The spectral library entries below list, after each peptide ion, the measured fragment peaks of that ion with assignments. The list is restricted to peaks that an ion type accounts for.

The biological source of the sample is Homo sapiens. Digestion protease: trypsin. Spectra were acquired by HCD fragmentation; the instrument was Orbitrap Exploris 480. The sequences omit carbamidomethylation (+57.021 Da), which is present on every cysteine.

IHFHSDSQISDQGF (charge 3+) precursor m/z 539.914
110.071 16 H immonium
120.081 100 F immonium
166.086 77 y1
173.129 6 int(IS-CO)
175.071 5 int(SD-CO)
201.123 24 int(IS)
203.067 7 int(SD)
223.108 28 y2
251.150 15 b2
331.126 5 int(DSQ)
398.218 6 b3
412.690 6 b7 2+
467.712 25 b8-H2O 2+
476.716 34 b8 2+
533.259 6 b9 2+
737.344 9 b6
824.364 8 b7
934.413 11 b8-H2O
952.425 29 b8
1065.507 7 b9
Confidence: 99%

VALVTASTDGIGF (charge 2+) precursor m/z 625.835
120.081 67 F immonium
143.118 18 a2
157.134 6 int(AL-CO)
166.086 100 y1
171.113 33 b2
185.129 11 int(AL)
201.125 12 int(VT)
223.108 87 y2
274.104 8 int(TDG)
284.197 40 b3
355.272 7 a4
359.194 5 int(VTAS)
383.267 6 b4
385.246 6 int(ALVT)
555.349 7 b6
897.466 6 b10-H2O
915.475 8 b10
Confidence: 99%

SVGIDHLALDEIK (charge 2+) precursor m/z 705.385
110.071 22 H immonium
129.102 43 y1-H2O
130.087 33 y1-NH3
143.118 22 int(GI-CO)
147.113 76 y1
159.113 100 a2
171.114 15 int(GI)
187.108 39 b2
244.129 44 b3
253.093 15 int(DH)
260.197 46 y2
286.141 13 int(GID)
371.231 15 y3-H2O
469.769 17 y8 2+
504.269 15 y4
511.271 8 b10 2+
527.286 22 y9 2+
581.305 12 a6
609.305 17 b6
612.334 56 y11 2+
617.352 13 y5
688.388 40 y6
694.389 10 a7
696.380 9 p-H2O 2+
722.387 25 b7
793.420 25 b8
801.481 34 y7
938.532 24 y8
1021.536 34 b10
1053.549 40 y9
1150.574 56 b11
1223.662 36 y11
1263.672 19 b12
Confidence: 99%